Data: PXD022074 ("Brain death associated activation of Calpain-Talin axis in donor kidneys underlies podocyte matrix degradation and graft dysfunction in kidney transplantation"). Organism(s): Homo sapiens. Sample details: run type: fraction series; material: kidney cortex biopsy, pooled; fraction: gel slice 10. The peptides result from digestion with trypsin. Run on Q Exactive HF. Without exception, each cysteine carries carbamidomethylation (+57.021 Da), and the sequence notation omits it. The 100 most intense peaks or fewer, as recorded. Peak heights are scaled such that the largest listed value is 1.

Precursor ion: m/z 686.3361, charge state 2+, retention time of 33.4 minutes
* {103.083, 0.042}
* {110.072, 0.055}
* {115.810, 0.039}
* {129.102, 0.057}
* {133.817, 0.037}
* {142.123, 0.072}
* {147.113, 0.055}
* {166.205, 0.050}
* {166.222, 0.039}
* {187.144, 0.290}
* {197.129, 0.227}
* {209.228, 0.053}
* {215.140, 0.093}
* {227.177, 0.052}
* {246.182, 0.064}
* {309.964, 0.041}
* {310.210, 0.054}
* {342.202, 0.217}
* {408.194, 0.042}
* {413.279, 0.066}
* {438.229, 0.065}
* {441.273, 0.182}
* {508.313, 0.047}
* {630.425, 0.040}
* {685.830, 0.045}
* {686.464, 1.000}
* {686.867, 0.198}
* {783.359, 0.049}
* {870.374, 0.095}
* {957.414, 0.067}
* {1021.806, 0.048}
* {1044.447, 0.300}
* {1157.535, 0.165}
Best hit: ITLSSSSEEYQK
Certainty: near certain, 99%
Modifications: none
Elemental formula: C58H94N14O24
Precursor error: +0.8 ppm
Explained intensity: 38%
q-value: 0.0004
Residues whose order the peaks leave open: I1-T2, S7-E9, Y10-Q11
Annotation: y1-H2O+ = 129.102, y1+ = 147.113, a2+ = 187.144, b2-H2O+ = 197.129, b2+ = 215.140, b3-H2O+ = 310.210, y3+ = 438.229, y6+ = 783.359, y7+ = 870.374, y8+ = 957.414, y9+ = 1044.447, y10+ = 1157.535